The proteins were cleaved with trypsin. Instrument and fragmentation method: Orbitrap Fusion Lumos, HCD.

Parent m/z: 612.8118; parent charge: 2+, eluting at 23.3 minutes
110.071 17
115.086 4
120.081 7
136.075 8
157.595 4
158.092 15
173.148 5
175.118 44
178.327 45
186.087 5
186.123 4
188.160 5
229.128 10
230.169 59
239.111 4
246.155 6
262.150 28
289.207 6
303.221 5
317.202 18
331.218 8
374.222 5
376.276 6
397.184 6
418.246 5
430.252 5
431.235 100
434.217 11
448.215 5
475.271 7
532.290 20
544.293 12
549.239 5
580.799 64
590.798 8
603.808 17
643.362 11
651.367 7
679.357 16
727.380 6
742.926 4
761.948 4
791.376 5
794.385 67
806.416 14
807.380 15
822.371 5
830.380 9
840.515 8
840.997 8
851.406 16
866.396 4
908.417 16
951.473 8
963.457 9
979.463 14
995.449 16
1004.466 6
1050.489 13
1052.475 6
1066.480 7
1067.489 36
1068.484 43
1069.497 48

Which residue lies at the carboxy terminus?
Arginine (R).

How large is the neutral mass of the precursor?
1223.609 Da. Working: subtract the proton mass 1.00728 from the m/z, then multiply by 2.

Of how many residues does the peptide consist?
Residue count: 10.

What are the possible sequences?
(+229.16)-STGGFDGQAR
Assignment confidence: 99%

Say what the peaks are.
120.081 -> imm(F) | 158.092 -> y1-NH3 | 175.118 -> y1 | 186.087 -> int GQ | 229.128 -> y2-NH3 | 230.169 -> cleaved tag | 246.155 -> y2 | 289.207 -> a1 | 317.202 -> b1 | 418.246 -> b2 | 431.235 -> y4 | 475.271 -> b3 | 532.290 -> b4 | 603.808 -> parent-H2O 2+ | 651.367 -> a5 | 679.357 -> b5 | 794.385 -> b6 | 851.406 -> b7 | 908.417 -> y9 | 951.473 -> a8 | 979.463 -> b8